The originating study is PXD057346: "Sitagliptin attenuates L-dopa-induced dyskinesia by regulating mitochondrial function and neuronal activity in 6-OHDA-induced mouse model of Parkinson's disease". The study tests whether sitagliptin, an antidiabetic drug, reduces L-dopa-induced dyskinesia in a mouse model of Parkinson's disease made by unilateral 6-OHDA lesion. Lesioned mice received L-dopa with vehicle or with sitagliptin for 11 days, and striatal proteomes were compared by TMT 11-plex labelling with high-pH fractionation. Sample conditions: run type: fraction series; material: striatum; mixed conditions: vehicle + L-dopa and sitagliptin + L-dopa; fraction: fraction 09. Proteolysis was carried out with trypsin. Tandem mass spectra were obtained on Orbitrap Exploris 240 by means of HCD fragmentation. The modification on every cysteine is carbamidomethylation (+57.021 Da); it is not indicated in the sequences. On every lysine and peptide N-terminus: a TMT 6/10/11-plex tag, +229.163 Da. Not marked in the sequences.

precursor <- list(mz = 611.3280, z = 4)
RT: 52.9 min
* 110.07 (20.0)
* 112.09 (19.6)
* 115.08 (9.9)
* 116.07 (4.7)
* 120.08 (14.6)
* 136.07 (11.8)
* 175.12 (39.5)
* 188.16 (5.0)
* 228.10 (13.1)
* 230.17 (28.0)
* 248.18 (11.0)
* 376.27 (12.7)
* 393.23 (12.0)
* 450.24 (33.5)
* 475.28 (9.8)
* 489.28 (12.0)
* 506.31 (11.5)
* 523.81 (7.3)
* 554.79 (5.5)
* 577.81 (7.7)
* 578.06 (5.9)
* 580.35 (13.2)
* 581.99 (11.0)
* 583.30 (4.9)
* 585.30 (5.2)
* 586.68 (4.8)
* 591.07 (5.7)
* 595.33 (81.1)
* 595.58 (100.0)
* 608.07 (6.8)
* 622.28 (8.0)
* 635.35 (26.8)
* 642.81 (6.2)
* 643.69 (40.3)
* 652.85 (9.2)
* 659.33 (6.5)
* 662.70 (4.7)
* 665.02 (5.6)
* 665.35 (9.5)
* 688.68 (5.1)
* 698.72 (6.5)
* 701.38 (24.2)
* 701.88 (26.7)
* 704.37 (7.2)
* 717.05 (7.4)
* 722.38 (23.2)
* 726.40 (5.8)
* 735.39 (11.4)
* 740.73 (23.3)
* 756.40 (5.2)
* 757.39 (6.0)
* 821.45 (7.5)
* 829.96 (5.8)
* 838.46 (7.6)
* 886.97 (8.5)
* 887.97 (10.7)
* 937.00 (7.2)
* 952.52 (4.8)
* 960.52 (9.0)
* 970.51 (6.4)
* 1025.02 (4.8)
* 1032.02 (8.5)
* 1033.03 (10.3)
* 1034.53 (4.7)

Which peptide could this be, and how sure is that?
  YLESVRPLM(ox)KEGDFQR | 99%

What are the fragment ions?
m/z 112.09: immonium R-NH3
m/z 120.08: immonium F
m/z 136.07: immonium Y
m/z 175.12: y_1
m/z 230.17: cleaved tag
m/z 393.23: b_1
m/z 450.24: y_3
m/z 489.28: b_6²⁺
m/z 506.31: b_2
m/z 554.79: y_7²⁺
m/z 595.33: parent-CH4SO⁴⁺
m/z 595.58: parent-CH4SO⁴⁺ iso1
m/z 622.28: y_5
m/z 635.35: b_3
m/z 665.02: b_13³⁺
m/z 665.35: b_13³⁺ iso1
m/z 704.37: b_4-H2O
m/z 722.38: b_4
m/z 821.45: b_5
m/z 960.52: b_6-NH3